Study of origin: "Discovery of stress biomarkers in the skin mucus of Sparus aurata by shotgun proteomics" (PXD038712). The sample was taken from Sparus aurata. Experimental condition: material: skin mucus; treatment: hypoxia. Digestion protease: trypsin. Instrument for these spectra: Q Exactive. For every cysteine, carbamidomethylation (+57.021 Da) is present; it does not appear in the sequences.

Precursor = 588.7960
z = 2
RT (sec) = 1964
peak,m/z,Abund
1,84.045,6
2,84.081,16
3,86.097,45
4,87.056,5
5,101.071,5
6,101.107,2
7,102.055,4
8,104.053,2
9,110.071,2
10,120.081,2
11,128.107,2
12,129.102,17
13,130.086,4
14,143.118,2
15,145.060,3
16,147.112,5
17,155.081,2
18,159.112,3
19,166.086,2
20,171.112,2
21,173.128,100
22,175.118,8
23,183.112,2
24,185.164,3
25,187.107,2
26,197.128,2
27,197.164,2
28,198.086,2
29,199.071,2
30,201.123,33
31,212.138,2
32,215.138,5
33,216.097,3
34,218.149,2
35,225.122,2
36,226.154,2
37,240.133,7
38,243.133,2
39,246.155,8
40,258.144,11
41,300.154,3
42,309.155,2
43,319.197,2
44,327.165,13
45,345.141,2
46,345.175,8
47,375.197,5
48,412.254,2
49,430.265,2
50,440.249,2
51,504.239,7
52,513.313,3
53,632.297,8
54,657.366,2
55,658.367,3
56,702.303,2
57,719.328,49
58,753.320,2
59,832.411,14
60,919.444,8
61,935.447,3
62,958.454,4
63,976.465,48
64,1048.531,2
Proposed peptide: SLGSISQEEAR (confident, 99%)
Modifications: none
Formula: C47H81N15O20
Calculated monoisotopic mass: 1175.5782 Da
Precursor mass error: -0.7 ppm
Share of listed intensity explained: 79%
Residues the ladder does not order: S1-L2
Annotated peaks:
y1: 175.118
y2: 246.155
y3: 375.197
y4: 504.239
y5: 632.297
y6: 719.328
y7: 832.411
y8: 919.444
y9: 976.465
b2: 201.123
b3: 258.144
b4: 345.175
y6-NH3: 702.303
y9-H2O: 958.454
b2-H2O: 183.112
b3-H2O: 240.133
b4-H2O: 327.165
b5-H2O: 440.249
a2: 173.128
int(LG-CO): 143.118
int(GS): 145.060
int(LG): 171.112
int(SQ-H2O): 198.086
int(SQ): 216.097
int(SQE): 345.141
immonium E-H2O: 84.045
immonium L/I: 86.097
immonium Q: 101.071
immonium E: 102.055